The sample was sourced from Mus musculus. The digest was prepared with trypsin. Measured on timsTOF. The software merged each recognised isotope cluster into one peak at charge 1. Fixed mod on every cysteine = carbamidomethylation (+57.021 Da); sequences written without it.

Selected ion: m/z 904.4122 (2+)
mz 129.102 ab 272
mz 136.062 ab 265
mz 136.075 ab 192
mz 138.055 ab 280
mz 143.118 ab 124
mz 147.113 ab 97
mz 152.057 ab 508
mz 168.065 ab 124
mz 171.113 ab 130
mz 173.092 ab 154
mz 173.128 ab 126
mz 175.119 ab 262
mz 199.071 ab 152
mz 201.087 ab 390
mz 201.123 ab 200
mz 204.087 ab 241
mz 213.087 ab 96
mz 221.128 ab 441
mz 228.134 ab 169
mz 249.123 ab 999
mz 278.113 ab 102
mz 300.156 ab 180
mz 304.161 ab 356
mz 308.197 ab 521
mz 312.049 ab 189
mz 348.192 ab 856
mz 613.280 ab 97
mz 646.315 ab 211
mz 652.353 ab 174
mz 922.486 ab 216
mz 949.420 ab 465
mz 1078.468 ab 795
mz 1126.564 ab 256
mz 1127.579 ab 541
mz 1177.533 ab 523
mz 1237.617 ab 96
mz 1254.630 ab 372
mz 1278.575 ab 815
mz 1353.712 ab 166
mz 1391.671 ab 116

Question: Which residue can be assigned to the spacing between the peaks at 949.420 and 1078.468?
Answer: The gap comes to 129.048. The residue that fits is glutamate (E), residue mass 129.043.

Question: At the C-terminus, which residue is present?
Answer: Arginine [R].

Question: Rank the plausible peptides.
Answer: AEESLTVESTDLNDER (0.99)

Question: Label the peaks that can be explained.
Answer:
173.092 a2
175.119 y1
201.087 b2
304.161 y2
613.280 b6-H2O
646.315 y5
949.420 y8
1078.468 y9
1177.533 y10
1278.575 y11
1391.671 y12

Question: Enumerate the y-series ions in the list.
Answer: y1, y2, y5, y8, y9, y10, y11 and y12.